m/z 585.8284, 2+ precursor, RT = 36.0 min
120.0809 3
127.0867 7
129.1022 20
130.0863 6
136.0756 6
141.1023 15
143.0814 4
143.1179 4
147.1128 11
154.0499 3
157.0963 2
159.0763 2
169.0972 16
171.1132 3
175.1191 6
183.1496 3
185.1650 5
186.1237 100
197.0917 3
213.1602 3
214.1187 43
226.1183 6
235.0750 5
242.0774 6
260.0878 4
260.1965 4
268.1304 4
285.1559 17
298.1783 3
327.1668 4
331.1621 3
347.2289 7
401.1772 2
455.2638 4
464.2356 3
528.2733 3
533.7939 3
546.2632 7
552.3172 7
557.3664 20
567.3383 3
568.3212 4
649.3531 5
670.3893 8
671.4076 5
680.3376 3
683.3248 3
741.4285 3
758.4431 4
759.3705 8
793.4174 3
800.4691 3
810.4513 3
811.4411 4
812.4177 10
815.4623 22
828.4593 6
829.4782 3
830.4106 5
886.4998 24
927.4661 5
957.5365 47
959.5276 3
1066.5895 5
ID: NVAAGSNPISIK
ID confidence: 60%
Close rivals: NVAAGSNPISLK, probability 35%
These differ only by I and L, which have the same mass.
Measured neutral mass: 1169.642 Da
Assignments (first sequence):
ion	m/z
y1	147.1128
y2	260.1965
y3	347.2289
y5	557.3664
y6	671.4076
y7	758.4431
y8	815.4623
y9	886.4998
y10	957.5365
b2	214.1187
b3	285.1559
y1-H2O	129.1022
y1-NH3	130.0863
b2-NH3	197.0917
b3-NH3	268.1304
a2	186.1237
int. AA	143.0814
int. VA-CO	143.1179
int. VA	171.1132
int. PIS	298.1783

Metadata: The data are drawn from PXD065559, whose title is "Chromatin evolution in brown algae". Recorded for this sample: organism: Undaria pinnatifida; medium: Provasoli enriched seawater; extract: acid-extracted histones, in-gel trypsin digest; method: Orbitrap Astral, data-dependent acquisition. The protease used was trypsin. Note that fragmentation was by HCD.